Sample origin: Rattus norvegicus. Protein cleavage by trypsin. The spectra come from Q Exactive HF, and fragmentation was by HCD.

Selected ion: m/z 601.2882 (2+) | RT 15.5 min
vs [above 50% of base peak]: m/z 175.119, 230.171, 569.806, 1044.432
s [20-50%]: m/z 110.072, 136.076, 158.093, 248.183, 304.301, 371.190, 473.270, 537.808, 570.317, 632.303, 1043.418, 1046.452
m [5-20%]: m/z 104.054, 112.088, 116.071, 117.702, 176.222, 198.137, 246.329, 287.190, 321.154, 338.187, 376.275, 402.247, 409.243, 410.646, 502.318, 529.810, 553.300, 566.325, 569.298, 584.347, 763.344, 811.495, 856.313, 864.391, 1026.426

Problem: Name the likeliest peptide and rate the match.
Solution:
1. [TMT6plex]-GC[Carbamidomethyl]ANMTYR 0.98

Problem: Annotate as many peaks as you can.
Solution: [(175.119, "y1"), (338.187, "y2"), (287.190, "b1"), (632.303, "b4"), (763.344, "b5"), (864.391, "b6"), (158.093, "y1-17"), (321.154, "y2-17"), (104.054, "imm M"), (112.088, "imm R-17"), (136.076, "imm Y"), (230.171, "tag ion")]

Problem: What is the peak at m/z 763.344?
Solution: Peak m/z 763.344 -> b5: the first 5 residues (GCANM), charge 1+.